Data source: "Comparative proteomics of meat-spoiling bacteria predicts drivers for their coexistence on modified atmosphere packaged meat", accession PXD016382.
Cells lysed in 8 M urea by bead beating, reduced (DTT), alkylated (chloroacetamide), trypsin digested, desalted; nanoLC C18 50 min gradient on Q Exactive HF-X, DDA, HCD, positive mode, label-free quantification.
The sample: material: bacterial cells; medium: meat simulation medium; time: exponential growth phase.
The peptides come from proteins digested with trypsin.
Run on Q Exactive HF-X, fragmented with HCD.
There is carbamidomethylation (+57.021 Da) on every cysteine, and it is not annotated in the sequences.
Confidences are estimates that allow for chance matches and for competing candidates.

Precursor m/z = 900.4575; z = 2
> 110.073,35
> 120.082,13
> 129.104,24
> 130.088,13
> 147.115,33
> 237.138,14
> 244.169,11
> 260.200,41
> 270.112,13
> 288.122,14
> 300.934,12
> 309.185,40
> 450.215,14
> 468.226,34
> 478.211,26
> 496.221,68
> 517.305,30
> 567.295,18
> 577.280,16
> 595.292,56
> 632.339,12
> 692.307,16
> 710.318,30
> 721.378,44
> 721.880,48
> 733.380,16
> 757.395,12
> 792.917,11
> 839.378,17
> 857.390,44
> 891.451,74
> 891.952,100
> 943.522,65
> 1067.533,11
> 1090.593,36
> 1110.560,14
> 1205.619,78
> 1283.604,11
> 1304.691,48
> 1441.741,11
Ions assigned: {"imm(H)": 110.073, "imm(F)": 120.082, "y1-H2O": 129.104, "y1-NH3": 130.088, "y1": 147.115, "int(HV)": 237.138, "y2": 260.200, "b3-H2O": 270.112, "b3": 288.122, "a5": 468.226, "b5-H2O": 478.211, "b5": 496.221, "y4": 517.305, "a6": 567.295, "b6-H2O": 577.280, "b6": 595.292, "y5": 632.339, "b7-H2O": 692.307, "b7": 710.318, "y12++": 721.378, "y12++ iso1": 721.880, "y6": 733.380, "b8-H2O": 839.378, "b8": 857.390, "precursor-H2O++": 891.451, "precursor-H2O++ iso1": 891.952, "y8": 943.522, "b10": 1067.533, "y9": 1090.593, "y10": 1205.619, "b12": 1283.604, "y11": 1304.691, "y12": 1441.741}
Possible sequences: {"ESAAHVDFPLTDQELK": 0.99}
Molecular formula: C79H122N20O28 | Calculated mass: 1798.8737 Da | Bonds covered: 11 of 15 | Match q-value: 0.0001 | Order not fixed by the main ion series: E1-A3, P9-L10, Q13-E14